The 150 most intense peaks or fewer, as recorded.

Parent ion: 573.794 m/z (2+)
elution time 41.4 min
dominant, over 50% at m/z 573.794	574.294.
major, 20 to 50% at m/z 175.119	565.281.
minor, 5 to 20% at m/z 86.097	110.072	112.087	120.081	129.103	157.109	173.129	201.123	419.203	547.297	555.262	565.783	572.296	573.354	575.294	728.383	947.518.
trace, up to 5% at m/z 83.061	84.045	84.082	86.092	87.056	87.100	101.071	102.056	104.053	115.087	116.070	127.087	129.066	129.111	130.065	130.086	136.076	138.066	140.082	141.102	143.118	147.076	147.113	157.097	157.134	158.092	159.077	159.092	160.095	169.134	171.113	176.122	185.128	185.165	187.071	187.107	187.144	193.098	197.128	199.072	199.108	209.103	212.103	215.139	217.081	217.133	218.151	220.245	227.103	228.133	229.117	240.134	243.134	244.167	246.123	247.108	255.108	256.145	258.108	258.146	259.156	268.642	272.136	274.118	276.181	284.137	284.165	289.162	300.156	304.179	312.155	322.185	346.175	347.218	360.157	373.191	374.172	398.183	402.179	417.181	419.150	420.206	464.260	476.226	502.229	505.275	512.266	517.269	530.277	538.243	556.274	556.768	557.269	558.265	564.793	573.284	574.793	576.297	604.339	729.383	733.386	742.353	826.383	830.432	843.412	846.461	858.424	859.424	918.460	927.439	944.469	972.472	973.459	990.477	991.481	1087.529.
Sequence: RFDGVPWNR 0.99
Chemical formula: C52H75N17O13; Explained intensity: 60%; Bonds covered: 6 of 8; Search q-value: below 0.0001; Measured neutral mass: 1145.573 Da
Fragment annotation:
m/z 87.056: imm(N)
m/z 112.087: imm(R-17)
m/z 120.081: imm(F)
m/z 129.111: a1
m/z 157.109: y1-18
m/z 158.092: y1-17
m/z 159.092: imm(W)
m/z 160.095: imm(W) iso1
m/z 175.119: y1
m/z 176.122: y1 iso1
m/z 272.136: y2-17
m/z 276.181: a2
m/z 289.162: y2
m/z 304.179: b2
m/z 398.183: internal PWN
m/z 402.179: b3-17
m/z 419.203: b3
m/z 420.206: b3 iso1
m/z 476.226: b4
m/z 555.262: y4-17
m/z 558.265: b5-17
m/z 564.793: prec-18^2
m/z 565.281: prec-17^2
m/z 565.783: prec-17^2 iso1
m/z 573.794: prec^2
m/z 574.294: prec^2 iso1
m/z 574.793: prec^2 iso2
m/z 728.383: y6
m/z 729.383: y6 iso1
m/z 826.383: y7-17
m/z 830.432: a7
m/z 843.412: y7
m/z 858.424: b7
m/z 859.424: b7 iso1
m/z 944.469: a8
m/z 972.472: b8
m/z 973.459: y8-17
m/z 990.477: y8
m/z 991.481: y8 iso1

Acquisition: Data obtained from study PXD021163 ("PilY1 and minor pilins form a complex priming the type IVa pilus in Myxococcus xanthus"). The biological source of the sample is Myxococcus xanthus DK 1622. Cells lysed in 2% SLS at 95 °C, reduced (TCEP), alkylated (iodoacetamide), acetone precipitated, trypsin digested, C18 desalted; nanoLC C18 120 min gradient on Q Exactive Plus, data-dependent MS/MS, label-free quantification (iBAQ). Experimental condition: strain: DK1622 derivative. Cleavage enzyme: trypsin.